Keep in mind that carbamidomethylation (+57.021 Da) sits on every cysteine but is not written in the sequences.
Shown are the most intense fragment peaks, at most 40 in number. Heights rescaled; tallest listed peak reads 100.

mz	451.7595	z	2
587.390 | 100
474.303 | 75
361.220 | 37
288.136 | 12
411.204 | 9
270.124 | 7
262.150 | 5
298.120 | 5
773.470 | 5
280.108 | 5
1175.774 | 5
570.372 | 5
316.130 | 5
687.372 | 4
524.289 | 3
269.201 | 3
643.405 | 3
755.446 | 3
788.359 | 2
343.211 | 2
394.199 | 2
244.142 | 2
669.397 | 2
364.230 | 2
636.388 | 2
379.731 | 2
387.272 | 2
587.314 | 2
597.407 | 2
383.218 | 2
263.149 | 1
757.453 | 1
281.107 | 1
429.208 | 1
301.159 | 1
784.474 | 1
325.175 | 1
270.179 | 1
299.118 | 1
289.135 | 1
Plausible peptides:
#1 EWLLVSR, probability 0.99
PTMs: none
Formula: C42H67N11O11
Monoisotopic mass: 901.5022 Da
Precursor mass error: +2.5 ppm
Cleavages seen: 5 of 6
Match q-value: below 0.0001
Order not shown by the fragments: S6-R7
Identified fragments: 587.39 -> y5 | 474.30 -> y4 | 361.22 -> y3 | 288.14 -> a2 | 411.20 -> b3-H2O | 262.15 -> y2 | 298.12 -> b2-H2O | 773.47 -> y6 | 570.37 -> y5-NH3 | 316.13 -> b2 | 524.29 -> b4-H2O | 755.45 -> y6-H2O | 343.21 -> y3-H2O | 244.14 -> y2-H2O | 429.21 -> b3

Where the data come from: The sample is from Flavobacterium johnsoniae. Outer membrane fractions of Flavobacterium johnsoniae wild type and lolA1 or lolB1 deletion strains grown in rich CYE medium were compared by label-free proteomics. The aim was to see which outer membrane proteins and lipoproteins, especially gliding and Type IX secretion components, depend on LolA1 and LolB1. Cleavage enzyme: trypsin. Source instrument: timsTOF Pro.